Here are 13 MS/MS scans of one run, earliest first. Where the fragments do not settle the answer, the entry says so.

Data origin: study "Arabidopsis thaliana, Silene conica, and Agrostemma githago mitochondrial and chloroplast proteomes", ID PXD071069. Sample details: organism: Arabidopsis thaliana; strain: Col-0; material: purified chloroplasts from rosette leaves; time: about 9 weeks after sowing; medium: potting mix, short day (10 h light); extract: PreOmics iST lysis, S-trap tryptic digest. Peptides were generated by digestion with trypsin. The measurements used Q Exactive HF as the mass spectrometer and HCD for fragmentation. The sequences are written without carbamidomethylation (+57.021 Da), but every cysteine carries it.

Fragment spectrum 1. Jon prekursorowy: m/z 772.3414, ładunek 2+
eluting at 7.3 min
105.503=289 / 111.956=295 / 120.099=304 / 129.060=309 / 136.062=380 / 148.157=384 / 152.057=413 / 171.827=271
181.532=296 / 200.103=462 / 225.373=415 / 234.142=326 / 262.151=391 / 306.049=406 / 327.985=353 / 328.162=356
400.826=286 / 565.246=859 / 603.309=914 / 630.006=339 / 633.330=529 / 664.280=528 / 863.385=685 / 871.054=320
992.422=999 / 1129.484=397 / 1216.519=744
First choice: AQQSHEDDNSAVSR
Certainty: 99%
Could also be: nothing close
Peak annotations: 992.422 (y9), 565.246 (y10++), 1216.519 (y11), 863.385 (y8), 633.330 (y6), 200.103 (b2), 1129.484 (y10), 262.151 (y2), 328.162 (b3)

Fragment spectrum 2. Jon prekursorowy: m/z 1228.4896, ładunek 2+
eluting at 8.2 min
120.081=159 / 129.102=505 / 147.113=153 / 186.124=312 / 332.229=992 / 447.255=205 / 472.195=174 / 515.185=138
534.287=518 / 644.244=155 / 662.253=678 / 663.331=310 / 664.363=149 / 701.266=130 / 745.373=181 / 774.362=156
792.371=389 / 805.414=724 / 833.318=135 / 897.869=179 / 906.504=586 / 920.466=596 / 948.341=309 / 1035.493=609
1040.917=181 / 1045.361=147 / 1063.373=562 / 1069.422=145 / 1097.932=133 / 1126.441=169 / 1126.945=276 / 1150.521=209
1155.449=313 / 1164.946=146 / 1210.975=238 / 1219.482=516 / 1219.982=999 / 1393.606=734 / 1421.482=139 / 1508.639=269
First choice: FGGGGGGGDGNDDGGEDDKEESDGKK
Certainty: 98%
Could also be: nothing close
Peak annotations: 1219.982 (precursor-NH3++), 332.229 (y3), 1393.606 (y13), 662.253 (b9), 1035.493 (y9), 920.466 (y8), 1063.373 (b13), 534.287 (y5), 1219.482 (precursor-H2O++), 129.102 (y1-H2O), 792.371 (y7), 186.124 (internal GK), 663.331 (y6), 948.341 (b12), 1126.945 (y24++ iso1), 1508.639 (y14), 1150.521 (y10), 447.255 (y4), 1040.917 (y21++), 897.869 (y17++), 472.195 (b7-H2O), 1126.441 (y24++), 120.081 (immonium F), 774.362 (y7-H2O), 644.244 (b9-H2O), 147.113 (y1), 1045.361 (b13-H2O), 1069.422 (y22++), 1421.482 (b17), 833.318 (b11), 1097.932 (y23++), 701.266 (b10-H2O)

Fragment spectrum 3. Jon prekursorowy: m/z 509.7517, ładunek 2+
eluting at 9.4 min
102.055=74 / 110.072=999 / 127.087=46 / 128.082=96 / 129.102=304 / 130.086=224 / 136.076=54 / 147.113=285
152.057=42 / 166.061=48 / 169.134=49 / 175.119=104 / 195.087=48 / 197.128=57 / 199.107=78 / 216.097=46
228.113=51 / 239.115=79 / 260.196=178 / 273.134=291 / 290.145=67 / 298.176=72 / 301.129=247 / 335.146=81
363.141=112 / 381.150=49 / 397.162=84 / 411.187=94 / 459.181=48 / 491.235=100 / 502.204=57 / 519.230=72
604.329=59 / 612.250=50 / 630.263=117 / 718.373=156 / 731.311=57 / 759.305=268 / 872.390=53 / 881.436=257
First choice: HYNSQELK
Certainty: 99%
Could also be: nothing close
Peak annotations: 110.072 (immonium H), 129.102 (y1-H2O), 273.134 (a2), 147.113 (y1), 759.305 (b6), 881.436 (y7), 301.129 (b2), 130.086 (y1-NH3), 260.196 (y2), 718.373 (y6), 630.263 (b5), 397.162 (b3-H2O), 102.055 (immonium E), 604.329 (y5), 502.204 (b4), 731.311 (a6), 136.076 (immonium Y), 872.390 (b7), 612.250 (b5-H2O), 459.181 (internal NSQE), 216.097 (internal SQ)

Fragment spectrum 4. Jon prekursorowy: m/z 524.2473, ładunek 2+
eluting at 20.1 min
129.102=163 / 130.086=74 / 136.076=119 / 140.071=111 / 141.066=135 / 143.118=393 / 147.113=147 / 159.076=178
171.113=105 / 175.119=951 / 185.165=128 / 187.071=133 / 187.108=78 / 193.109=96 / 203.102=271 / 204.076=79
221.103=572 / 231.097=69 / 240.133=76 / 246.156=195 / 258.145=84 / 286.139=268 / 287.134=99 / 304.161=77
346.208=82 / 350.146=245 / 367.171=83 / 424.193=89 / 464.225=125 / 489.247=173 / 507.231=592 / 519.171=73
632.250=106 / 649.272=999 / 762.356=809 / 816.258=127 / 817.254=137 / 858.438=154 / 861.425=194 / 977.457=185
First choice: ADVLCNEAR
Certainty: 99%
Could also be: nothing close
Peak annotations: 649.272 (y5), 175.119 (y1), 762.356 (y6), 286.139 (b3), 246.156 (y2), 861.425 (y7), 159.076 (a2), 187.071 (b2), 632.250 (y5-NH3), 258.145 (a3)

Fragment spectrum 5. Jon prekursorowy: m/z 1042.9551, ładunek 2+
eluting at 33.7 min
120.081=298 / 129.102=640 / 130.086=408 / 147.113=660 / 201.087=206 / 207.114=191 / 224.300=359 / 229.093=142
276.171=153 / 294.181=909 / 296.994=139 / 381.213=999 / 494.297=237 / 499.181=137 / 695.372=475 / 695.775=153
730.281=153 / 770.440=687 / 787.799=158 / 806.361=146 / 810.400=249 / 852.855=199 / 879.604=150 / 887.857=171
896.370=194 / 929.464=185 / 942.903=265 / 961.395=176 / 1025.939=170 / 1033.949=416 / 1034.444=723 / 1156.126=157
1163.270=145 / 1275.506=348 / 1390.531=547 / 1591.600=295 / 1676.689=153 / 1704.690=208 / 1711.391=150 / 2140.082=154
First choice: AENNETERESDDSNLSFK
Certainty: 90%
Could also be: nothing close
Peak annotations: 381.213 (y3), 294.181 (y2), 1034.444 (precursor-NH3++), 147.113 (y1), 129.102 (y1-H2O), 1390.531 (b12), 695.372 (y6), 1033.949 (precursor-H2O++), 130.086 (y1-NH3), 1275.506 (b11), 120.081 (immonium F), 1591.600 (b14), 942.903 (y16++), 810.400 (y7), 494.297 (y4), 1704.690 (b15), 201.087 (b2), 852.855 (b15++), 896.370 (b16++), 961.395 (b17-NH3++), 887.857 (b16-NH3++), 787.799 (b14-NH3++), 730.281 (b13-H2O++), 1676.689 (a15), 276.171 (y2-H2O), 695.775 (b12++), 229.093 (internal NN)

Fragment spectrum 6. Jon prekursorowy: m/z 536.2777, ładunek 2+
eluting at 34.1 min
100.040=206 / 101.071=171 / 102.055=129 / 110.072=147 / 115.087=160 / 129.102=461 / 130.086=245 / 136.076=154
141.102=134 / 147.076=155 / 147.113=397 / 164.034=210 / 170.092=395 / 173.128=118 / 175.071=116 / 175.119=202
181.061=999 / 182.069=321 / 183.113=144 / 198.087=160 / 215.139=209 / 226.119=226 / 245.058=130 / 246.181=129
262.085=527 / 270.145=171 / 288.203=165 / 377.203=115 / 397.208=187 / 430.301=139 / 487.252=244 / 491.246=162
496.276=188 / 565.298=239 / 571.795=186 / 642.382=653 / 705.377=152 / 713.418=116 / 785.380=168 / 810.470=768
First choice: NM(ox)PAPDIAVK
Certainty: 99%
Could also be: nothing close
Peak annotations: 810.470 (y8), 642.382 (y6), 262.085 (b2), 129.102 (y1-H2O), 147.113 (y1), 130.086 (y1-NH3), 565.298 (internal PAPDIA), 496.276 (internal PDIAV), 397.208 (internal APDI), 198.087 (b2-CH4SO), 430.301 (y4), 245.058 (b2-NH3), 246.181 (y2), 713.418 (y7)

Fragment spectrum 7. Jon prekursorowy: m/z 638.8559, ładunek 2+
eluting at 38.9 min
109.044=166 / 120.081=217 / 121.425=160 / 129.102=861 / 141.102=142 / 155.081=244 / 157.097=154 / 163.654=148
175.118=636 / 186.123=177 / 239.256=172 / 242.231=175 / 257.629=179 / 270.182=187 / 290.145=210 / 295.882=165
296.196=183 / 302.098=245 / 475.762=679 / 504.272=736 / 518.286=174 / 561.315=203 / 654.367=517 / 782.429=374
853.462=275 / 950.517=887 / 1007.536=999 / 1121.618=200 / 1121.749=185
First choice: GVLGPAQTGHIAR
Certainty: 90%
Could also be: nothing close
Peak annotations: 1007.536 (y10), 950.517 (y9), 129.102 (a2), 504.272 (y10++), 475.762 (y9++), 175.118 (y1), 654.367 (y6), 782.429 (y7), 853.462 (y8), 155.081 (internal GP), 270.182 (b3), 157.097 (b2)

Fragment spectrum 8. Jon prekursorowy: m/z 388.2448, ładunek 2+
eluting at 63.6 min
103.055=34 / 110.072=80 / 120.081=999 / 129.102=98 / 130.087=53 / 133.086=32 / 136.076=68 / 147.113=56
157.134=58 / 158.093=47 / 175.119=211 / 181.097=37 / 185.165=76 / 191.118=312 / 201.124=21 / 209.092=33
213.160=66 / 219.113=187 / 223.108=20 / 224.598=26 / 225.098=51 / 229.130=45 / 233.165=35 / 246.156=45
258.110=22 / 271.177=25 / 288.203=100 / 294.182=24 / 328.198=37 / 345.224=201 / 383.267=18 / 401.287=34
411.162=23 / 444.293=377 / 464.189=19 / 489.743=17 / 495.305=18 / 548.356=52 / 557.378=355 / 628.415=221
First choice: FAIVVAR
Certainty: 99%
Could also be: nothing close
Peak annotations: 120.081 (immonium F), 444.293 (y4), 557.378 (y5), 191.118 (a2), 628.415 (y6), 175.119 (y1), 345.224 (y3), 219.113 (b2), 185.165 (internal IV-CO), 213.160 (internal IV), 158.093 (y1-NH3), 229.130 (y2-NH3), 246.156 (y2), 328.198 (y3-NH3), 383.267 (internal AIVV)

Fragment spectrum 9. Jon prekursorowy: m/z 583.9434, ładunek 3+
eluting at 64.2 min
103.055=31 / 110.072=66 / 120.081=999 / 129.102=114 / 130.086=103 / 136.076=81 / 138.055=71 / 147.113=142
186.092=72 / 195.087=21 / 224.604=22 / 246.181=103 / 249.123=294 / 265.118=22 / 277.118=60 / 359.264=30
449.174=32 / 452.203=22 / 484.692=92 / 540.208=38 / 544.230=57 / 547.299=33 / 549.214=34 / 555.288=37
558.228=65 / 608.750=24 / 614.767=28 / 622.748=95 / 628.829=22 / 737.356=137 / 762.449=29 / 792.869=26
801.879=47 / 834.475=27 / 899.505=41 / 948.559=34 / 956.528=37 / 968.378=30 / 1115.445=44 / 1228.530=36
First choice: FEGCYHGHANAFLVK
Certainty: 99%
Could also be: nothing close
Peak annotations: 120.081 (immonium F), 249.123 (a2), 147.113 (y1), 737.356 (y13++), 129.102 (y1-H2O), 246.181 (y2), 130.086 (y1-NH3), 622.748 (b11++), 136.076 (immonium Y), 110.072 (immonium H), 277.118 (b2), 801.879 (y14++), 899.505 (y8), 956.528 (y9), 547.299 (y10++), 359.264 (y3), 762.449 (y7), 792.869 (y14-H2O++), 628.829 (y11++), 195.087 (internal HG)

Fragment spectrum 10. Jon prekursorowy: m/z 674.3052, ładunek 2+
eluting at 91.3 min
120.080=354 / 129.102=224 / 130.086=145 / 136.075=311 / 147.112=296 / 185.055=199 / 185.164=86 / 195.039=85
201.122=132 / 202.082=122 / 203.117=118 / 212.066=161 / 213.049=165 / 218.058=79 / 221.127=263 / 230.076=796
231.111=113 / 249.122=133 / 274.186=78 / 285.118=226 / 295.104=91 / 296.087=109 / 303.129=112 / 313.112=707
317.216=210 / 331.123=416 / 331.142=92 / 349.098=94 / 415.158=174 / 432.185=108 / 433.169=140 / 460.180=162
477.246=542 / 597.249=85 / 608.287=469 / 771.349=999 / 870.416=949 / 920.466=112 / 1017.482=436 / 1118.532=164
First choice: DNTFVYMCGLK
Certainty: 99%
Could also be: nothing close
Peak annotations: 771.349 (y6), 870.416 (y7), 230.076 (b2), 313.112 (b3-H2O), 477.246 (y4), 608.287 (y5), 1017.482 (y8), 331.123 (b3), 120.080 (immonium F), 136.075 (immonium Y), 147.112 (y1), 221.127 (internal TF-CO), 129.102 (y1-H2O), 317.216 (y3), 213.049 (b2-NH3), 1118.532 (y9), 460.180 (b4-H2O), 212.066 (b2-H2O), 130.086 (y1-NH3), 249.122 (internal TF), 202.082 (a2), 231.111 (internal TF-H2O), 303.129 (a3), 349.098 (internal MCG), 331.142 (internal CGL), 218.058 (internal CG)

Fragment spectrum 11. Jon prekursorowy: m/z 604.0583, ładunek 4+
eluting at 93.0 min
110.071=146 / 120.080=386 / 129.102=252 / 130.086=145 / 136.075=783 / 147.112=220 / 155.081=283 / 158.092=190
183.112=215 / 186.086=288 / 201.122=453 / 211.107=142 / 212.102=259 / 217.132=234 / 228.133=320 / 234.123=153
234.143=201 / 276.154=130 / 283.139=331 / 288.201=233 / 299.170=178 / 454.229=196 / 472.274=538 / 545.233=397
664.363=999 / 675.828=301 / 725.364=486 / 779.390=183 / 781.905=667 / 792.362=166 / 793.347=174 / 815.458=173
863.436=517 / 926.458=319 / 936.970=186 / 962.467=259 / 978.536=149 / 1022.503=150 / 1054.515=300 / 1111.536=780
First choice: INAGANFYIVGRDPAGMGHPVEK
Certainty: 99%
Could also be: nothing close
Peak annotations: 136.075 (immonium Y), 781.905 (y15++), 472.274 (y4), 863.436 (y16++), 725.364 (y14++), 120.080 (immonium F), 228.133 (b2), 675.828 (y13++), 186.086 (internal NA), 962.467 (b19-H2O++), 129.102 (y1-H2O), 147.112 (y1), 454.229 (y9-H2O++), 158.092 (internal NA-CO), 936.970 (y17++), 299.170 (b3), 1022.503 (y10), 110.071 (immonium H), 130.086 (y1-NH3), 211.107 (b2-NH3), 276.154 (y2)

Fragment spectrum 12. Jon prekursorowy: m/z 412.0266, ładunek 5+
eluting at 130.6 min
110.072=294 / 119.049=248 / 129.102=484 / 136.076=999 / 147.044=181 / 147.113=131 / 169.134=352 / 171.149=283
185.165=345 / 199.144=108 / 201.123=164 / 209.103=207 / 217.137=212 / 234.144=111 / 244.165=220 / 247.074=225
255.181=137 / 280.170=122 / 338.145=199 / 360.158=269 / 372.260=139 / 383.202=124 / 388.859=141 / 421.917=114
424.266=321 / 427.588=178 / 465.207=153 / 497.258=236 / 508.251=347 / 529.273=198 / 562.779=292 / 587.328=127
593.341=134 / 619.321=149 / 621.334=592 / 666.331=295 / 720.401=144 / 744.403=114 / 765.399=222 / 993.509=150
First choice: AHELGLVVLMDIVHSHASK
Certainty: 99%
Could also be: nothing close
Peak annotations: 621.334 (b6), 129.102 (y1-H2O), 508.251 (b5), 666.331 (y6), 110.072 (immonium H), 562.779 (y10++), 360.158 (internal LMD), 497.258 (y9++), 765.399 (y7), 209.103 (b2), 338.145 (b3), 529.273 (y5), 993.509 (y9), 619.321 (y11++), 720.401 (b7), 593.341 (a6), 147.113 (y1), 383.202 (y7++), 234.144 (y2)

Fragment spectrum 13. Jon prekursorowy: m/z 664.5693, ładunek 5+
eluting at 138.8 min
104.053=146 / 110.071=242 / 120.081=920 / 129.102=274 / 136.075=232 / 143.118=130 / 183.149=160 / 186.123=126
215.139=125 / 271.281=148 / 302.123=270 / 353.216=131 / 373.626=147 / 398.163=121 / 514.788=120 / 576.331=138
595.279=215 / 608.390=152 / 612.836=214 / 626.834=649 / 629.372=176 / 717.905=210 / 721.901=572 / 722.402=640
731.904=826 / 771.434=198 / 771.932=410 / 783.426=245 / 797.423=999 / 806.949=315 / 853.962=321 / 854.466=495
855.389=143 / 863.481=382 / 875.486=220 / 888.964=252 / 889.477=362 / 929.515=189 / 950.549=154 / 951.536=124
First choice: SDRLEPTRPSIPIMLAVGAVHQHLIQNGLR
Certainty: 60%
Could also be: nothing close
Peak annotations: 797.423 (b14++), 731.904 (b13++), 626.834 (b11++), 722.402 (y13++ iso1), 721.901 (y13++), 854.466 (b15++ iso1), 863.481 (y16++), 889.477 (b16++), 853.962 (b15++), 806.949 (y15++), 110.071 (immonium H), 771.434 (y14++), 950.549 (y8), 104.053 (immonium M)